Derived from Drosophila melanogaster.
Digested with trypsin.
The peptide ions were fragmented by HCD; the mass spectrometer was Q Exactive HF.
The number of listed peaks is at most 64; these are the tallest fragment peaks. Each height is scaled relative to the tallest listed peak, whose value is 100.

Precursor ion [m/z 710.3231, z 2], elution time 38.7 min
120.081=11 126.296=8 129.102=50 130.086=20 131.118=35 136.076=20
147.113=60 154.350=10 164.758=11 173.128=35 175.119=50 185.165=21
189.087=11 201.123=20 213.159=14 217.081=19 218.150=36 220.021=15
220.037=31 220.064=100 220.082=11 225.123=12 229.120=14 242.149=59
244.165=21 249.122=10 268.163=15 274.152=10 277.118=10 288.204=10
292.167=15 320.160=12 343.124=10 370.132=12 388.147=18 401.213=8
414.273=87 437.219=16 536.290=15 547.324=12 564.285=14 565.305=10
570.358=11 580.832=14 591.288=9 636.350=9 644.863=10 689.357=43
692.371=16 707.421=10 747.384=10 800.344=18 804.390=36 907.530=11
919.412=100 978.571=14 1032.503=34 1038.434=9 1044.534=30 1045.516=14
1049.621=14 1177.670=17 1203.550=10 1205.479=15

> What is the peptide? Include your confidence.
TDGNIDDANSELR (prob. 99%)

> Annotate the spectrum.
y8 at 919.412, y1 at 175.119, y6 at 689.357, y7 at 804.390, y9 at 1032.503, b2 at 217.081, b4 at 388.147, b4-H2O at 370.132, a2 at 189.087, y2 at 288.204, y11 at 1203.550
Probable second peptide in the scan: IQQAASLHGVPVAK/2 at m/z 709.91, with y1 at 147.113, y2 at 218.150, b2 at 242.149, y4 at 414.273, y6 at 570.358, y7 at 707.421, y10 at 978.571, y12 at 1177.670